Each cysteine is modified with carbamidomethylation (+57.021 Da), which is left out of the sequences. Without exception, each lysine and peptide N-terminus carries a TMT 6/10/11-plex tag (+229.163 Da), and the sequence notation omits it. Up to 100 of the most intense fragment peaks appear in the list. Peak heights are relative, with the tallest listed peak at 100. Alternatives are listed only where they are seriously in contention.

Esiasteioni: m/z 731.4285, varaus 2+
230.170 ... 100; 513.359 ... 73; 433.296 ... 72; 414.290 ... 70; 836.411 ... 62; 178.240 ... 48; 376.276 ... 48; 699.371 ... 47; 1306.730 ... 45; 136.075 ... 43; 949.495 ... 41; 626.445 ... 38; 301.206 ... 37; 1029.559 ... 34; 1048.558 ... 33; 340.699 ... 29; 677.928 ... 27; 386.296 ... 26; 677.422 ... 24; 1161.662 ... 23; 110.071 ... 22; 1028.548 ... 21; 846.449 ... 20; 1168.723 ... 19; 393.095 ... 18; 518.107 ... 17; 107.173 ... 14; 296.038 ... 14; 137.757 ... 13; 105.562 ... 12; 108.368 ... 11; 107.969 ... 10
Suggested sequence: AIVICGADGK
ID confidence: 99%
Formula: C58[13C]8H114N14[15N]2O18S | Calculated mass: 1460.8427 Da | Mass error: -0.2 ppm | Bond coverage: 6 of 9 | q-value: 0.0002 | Source protein: Peroxisomal bifunctional enzyme (EHHADH, A0ABI8A615) | Position in protein: 130-139 | Residues whose order the peaks leave open: C5-D8
Assignments: 230.170 (whole tag), 301.206 (b1), 376.276 (y1), 386.296 (a2), 414.290 (b2), 433.296 (y2), 513.359 (b3), 626.445 (b4), 836.411 (y6), 949.495 (y7), 1029.559 (b8), 1048.558 (y8)

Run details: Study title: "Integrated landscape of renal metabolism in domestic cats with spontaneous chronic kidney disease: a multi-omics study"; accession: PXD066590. The biological source of the sample is Felis catus. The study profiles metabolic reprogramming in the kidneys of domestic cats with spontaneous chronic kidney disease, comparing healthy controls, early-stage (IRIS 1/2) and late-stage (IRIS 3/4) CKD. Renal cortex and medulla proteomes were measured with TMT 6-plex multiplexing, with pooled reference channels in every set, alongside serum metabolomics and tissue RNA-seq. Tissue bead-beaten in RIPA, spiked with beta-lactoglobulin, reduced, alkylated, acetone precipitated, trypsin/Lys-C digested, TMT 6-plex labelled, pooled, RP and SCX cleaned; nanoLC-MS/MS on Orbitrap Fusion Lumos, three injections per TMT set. The sample: material: kidney medulla. Enzymatic digestion was performed using trypsin. Data were collected on Orbitrap Fusion Lumos.